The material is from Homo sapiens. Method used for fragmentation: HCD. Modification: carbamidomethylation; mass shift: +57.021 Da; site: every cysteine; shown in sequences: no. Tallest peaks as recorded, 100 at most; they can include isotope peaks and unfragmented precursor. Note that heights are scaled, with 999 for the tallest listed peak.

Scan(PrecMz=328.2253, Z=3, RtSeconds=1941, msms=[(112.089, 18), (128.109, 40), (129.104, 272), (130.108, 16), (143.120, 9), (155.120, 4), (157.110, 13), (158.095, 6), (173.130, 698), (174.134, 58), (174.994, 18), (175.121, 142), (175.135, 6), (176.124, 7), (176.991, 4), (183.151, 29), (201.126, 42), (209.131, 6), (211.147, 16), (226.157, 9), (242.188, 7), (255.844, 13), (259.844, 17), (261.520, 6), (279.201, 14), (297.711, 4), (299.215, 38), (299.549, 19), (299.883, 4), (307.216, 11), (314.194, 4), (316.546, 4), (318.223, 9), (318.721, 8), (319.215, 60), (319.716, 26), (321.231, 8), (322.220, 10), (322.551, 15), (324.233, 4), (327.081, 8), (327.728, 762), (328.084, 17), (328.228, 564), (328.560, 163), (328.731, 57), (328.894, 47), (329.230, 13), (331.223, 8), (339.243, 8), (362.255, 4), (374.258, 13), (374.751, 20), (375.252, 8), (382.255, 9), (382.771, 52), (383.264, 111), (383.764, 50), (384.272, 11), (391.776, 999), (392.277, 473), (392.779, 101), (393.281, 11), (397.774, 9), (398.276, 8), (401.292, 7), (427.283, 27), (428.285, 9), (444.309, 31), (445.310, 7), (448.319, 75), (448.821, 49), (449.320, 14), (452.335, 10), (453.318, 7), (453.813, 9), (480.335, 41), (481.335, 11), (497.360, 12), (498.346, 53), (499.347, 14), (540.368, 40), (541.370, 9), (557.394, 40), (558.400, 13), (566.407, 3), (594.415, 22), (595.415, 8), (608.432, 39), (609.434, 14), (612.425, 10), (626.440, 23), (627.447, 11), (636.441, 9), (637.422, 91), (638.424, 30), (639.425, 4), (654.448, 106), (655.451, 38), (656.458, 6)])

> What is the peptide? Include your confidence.
SIKPLLRR [99%]

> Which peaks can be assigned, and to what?
112.09 [imm. R-NH3], 157.11 [y1-H2O], 158.10 [y1-NH3], 173.13 [a2], 174.13 [a2+i], 175.12 [y1], 175.14 [a2+2i], 176.12 [y1+i], 183.15 [internal-PL-CO], 201.13 [b2], 211.15 [internal-PL], 226.16 [internal-KP], 242.19 [internal-IK], 261.52 [y6³⁺], 279.20 [y4²⁺], 299.22 [y7³⁺], 299.55 [y7³⁺+i], 299.88 [y7³⁺+2i], 314.19 [y2-NH3], 319.22 [y5-NH3²⁺], 319.72 [y5-NH3²⁺+i], 322.22 [prec-H2O³⁺], 322.55 [prec-NH3³⁺], 324.23 [internal-PLL], 328.23 [prec³⁺], 328.56 [prec³⁺+i], 328.89 [prec³⁺+2i], 329.23 [prec³⁺+3i], 331.22 [y2], 339.24 [internal-IKP], 383.26 [y6-NH3²⁺], 383.76 [y6-NH3²⁺+i], 391.78 [y6²⁺], 392.28 [y6²⁺+i], 392.78 [y6²⁺+2i], 393.28 [y6²⁺+3i], 427.28 [y3-NH3], 428.29 [y3-NH3+i], 444.31 [y3], 445.31 [y3+i], 448.32 [y7²⁺], 448.82 [y7²⁺+i], 449.32 [y7²⁺+2i], 480.34 [internal-PLLR], 481.34 [internal-PLLR+i], 540.37 [y4-NH3], 541.37 [y4-NH3+i], 557.39 [y4], 558.40 [y4+i], 637.42 [y5-NH3], 638.42 [y5-NH3+i], 639.43 [y5-NH3+2i], 654.45 [y5], 655.45 [y5+i], 656.46 [y5+2i]